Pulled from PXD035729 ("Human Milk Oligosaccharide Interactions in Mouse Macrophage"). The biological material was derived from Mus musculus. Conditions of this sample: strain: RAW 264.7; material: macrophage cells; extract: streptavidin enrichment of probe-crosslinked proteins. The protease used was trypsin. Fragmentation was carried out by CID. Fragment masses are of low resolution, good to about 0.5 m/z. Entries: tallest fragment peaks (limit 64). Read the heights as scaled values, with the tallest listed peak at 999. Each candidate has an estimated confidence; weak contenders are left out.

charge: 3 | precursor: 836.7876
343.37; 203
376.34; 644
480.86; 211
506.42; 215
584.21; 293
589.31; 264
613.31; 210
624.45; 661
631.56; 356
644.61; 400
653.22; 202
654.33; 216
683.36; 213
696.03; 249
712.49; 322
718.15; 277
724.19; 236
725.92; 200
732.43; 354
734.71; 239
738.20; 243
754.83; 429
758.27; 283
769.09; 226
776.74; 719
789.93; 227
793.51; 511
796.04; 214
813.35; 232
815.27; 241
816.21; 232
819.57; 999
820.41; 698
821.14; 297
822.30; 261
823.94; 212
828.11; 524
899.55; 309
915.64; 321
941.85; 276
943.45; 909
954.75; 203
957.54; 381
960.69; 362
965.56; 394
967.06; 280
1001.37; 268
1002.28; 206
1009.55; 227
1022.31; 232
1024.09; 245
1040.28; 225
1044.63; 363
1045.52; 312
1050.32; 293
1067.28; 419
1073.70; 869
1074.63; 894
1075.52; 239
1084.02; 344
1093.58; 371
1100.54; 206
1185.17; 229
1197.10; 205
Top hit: (tmt)-N(deam)GFLNLALPFFGFSEPLAAPR (prob. 50%); alternatively (tmt)-NGFLN(deam)LALPFFGFSEPLAAPR (prob. 10%)
The doubt is over which residue is modified.
Precursor neutral mass: 2507.341 Da
Ion assignments for the first candidate:
* 343.37 = y3+
* 624.45 = y6+
* 724.19 = b11-H2O++
* 943.45 = b15++
* 960.69 = b7+
* 1044.63 = y10+
* 1073.70 = b8+
* 1074.63 = b18-H2O++
* 1084.02 = b18++